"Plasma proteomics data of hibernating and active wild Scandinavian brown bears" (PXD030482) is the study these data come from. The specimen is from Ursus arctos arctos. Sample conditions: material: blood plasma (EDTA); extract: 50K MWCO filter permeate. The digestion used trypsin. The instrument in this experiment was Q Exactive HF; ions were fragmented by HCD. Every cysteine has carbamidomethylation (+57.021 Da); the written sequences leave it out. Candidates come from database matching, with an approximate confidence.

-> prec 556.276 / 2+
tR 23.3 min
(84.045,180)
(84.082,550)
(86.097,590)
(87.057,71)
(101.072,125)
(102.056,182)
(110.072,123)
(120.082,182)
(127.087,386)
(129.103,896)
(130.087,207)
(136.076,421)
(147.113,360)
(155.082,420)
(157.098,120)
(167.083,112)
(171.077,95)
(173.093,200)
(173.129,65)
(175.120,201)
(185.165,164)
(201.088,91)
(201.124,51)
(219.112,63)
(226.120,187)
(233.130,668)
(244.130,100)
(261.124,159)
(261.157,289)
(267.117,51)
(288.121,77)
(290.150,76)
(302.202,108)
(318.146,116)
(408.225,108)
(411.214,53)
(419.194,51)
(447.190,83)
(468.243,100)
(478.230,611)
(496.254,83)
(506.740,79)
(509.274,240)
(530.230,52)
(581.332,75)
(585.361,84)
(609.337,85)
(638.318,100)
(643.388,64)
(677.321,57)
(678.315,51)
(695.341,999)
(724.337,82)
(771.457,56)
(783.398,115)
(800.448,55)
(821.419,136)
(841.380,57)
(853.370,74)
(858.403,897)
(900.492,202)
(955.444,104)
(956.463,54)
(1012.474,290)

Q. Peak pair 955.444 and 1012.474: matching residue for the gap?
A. The gap equals 57.030 and corresponds to glycine (G), which has a residue mass of 57.021.

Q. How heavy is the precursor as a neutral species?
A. The neutral mass is 1110.537 Da, from (m/z − 1.00728) × 2.

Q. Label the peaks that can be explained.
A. 147.11: y1 +K; 261.16: y2 +N; 408.23: y3 +F; 509.27: y4 +T; 638.32: y5 +E; 695.34: y6 +G; 858.40: y7 +Y; 955.44: y8 +P; 478.23: y8(2+); 1012.47: y9 +G; 506.74: y9(2+); 157.10: b2 +VG; 130.09: y1-NH3; 244.13: y2-NH3; 677.32: y6-H2O; 678.32: y6-NH3; 841.38: y7-NH3; 129.10: a2; 127.09: GP-CO internal; 155.08: GP internal; 233.13: PY-CO internal; 261.12: PY internal; 288.12: GET internal; 318.15: GPY internal; 447.19: PYGE internal; 84.05: imm. E-H2O; 84.08: imm. K-NH3; 87.06: imm. N; 102.06: imm. E; 120.08: imm. F; 136.08: imm. Y

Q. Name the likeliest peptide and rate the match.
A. VGPYGETFNK, 99%

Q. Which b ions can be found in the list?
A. b2.

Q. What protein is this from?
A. Apolipoprotein A-IV (APOA4, A0A452S0P4, Ursus americanus), residues 307 to 316; the same sequence is also encoded elsewhere (other genes: 1).

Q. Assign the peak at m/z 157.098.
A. Assignment for m/z 157.098: b2, i.e. the first 2 residues (VG), charge 1+.

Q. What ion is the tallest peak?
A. The ion y6 gives the peak at m/z 695.341; it corresponds to the last 6 residues (GETFNK), charge 1+.